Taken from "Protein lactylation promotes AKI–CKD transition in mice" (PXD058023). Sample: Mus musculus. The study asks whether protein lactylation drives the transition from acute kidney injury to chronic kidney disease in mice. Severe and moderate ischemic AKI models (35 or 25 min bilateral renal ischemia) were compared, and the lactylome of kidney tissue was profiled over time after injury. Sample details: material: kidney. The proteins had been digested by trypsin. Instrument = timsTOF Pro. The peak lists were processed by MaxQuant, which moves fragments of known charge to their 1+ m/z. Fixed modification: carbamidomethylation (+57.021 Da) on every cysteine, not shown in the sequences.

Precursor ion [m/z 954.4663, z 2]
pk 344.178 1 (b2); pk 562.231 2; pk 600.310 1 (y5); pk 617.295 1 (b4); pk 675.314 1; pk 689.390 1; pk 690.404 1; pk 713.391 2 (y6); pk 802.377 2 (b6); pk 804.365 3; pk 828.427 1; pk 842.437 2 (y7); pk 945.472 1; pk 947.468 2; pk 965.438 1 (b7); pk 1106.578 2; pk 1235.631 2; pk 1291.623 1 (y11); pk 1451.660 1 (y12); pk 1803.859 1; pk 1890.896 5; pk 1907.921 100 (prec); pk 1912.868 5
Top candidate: K[+86.0368]EICNAYTELNDPVR, 0.40
Measured neutral mass: 1906.918 Da